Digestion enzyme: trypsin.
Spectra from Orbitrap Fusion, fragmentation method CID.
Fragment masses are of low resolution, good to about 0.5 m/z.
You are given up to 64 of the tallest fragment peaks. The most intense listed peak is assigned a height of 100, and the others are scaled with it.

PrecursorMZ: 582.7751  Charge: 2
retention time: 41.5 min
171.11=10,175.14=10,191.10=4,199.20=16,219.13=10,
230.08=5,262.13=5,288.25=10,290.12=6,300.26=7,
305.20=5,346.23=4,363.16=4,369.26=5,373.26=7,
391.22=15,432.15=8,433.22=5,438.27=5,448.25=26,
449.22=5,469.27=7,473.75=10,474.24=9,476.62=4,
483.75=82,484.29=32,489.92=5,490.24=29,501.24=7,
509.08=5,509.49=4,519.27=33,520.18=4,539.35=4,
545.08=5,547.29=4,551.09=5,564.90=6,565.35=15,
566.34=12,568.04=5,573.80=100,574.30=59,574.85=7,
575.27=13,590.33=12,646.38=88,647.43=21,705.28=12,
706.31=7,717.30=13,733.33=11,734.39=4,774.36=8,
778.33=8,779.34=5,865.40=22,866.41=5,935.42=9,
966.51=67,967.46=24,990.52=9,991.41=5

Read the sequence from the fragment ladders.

From precursor m/z 582.7751 and charge 2+, the neutral mass comes to 1163.536 Da.

The y ladder begins at 19.018 (water plus a proton) and is read from the C-terminus:
y1 175.14: +156.12 = R
y2 288.25: +113.11 = L/I
y3 448.25: +160.00 = C(+57.02)
y4 519.27: +71.02 = A
y5 590.33: +71.06 = A
y6 705.28: +114.95 = D
y7 865.40: +160.12 = C(+57.02)
y8 966.51: +101.11 = T
Beyond the last y ion, up to the whole peptide (MH+): 198.03 = a gap that fits P + T, or V + V (order open)

b-ion series, N-terminus onward, starting at 1.007 (a proton):
b2 199.20: +198.19 = a gap that fits P + T, or V + V (order open)
b3 300.26: +101.06 = T
b5 575.27: +275.01 = a gap that fits C(+57.02) + D, or F + K/Q, or K/Q + M(+15.99) (order open)
b6 646.38: +71.11 = A
b7 717.30: +70.92 = A
b9 990.52: +273.22 = a gap that fits C(+57.02) + L/I, or S + W (order open)
MH+ minus water minus the last b ion: 156.01 = R

Partial sequence: (198.19 Da)TC[Carbamidomethyl]DAAC[Carbamidomethyl]LR. Any L could be I.

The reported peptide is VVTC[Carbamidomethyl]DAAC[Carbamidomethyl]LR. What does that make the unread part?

198.19 Da is VV, whose residues add up to 198.137.
Peptide mass: 1163.543 Da (calculated).

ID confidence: 0.99
Annotated peaks: 573.80 [parent-H2O++], 646.38 [b6], 483.75 [y8++], 966.51 [y8], 519.27 [y4], 448.25 [y3], 967.46 [y8 isotope], 865.40 [y7], 647.43 [b6 isotope], 199.20 [b2], 717.30 [b7], 575.27 [b5], 590.33 [y5], 705.28 [y6], 171.11 [a2], 288.25 [y2], 175.14 [y1], 990.52 [b9], 432.15 [a4], 300.26 [b3], 501.24 [y4-H2O], 866.41 [y7 isotope], 449.22 [y3 isotope], 991.41 [b9 isotope], 547.29 [a5], 520.18 [y4 isotope]